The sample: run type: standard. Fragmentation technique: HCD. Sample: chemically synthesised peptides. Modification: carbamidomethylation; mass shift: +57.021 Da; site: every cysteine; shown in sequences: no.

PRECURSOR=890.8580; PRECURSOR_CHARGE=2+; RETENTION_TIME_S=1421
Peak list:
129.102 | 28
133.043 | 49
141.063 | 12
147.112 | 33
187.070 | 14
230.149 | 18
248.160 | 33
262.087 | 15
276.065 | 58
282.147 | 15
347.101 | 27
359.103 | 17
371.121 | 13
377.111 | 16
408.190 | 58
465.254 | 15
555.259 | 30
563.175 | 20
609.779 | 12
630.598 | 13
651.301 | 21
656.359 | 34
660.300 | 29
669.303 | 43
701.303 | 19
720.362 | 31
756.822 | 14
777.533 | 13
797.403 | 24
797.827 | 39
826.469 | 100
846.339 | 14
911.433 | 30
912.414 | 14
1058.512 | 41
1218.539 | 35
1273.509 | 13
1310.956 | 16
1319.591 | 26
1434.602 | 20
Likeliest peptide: ADCDTCFNKNFCTK (confidence 0.99)
Mods: only the fixed ones
Chemical formula: C72H109N21O26S3
Calculated monoisotopic mass: 1779.7015 Da
Cleavages seen: 12 of 13
Observed mass: 1779.701 Da
Order taken from the database: A1-D2
Labelled peaks: 129.10: y1-H2O, 133.04: immonium C(cam), 147.11: y1, 187.07: b2, 230.15: y2-H2O, 248.16: y2, 262.09: TC internal, 276.07: DC internal, 347.10: b3, 359.10: CDT-H2O internal, 377.11: CDT internal, 408.19: y3, 555.26: y4, 563.18: b5, 609.78: y9++, 651.30: y5-H2O, 660.30: y10++, 669.30: y5, 797.40: y6, 797.83: y12++, 846.34: y13-H2O++, 911.43: y7, 1058.51: y8, 1218.54: y9, 1319.59: y10, 1434.60: y11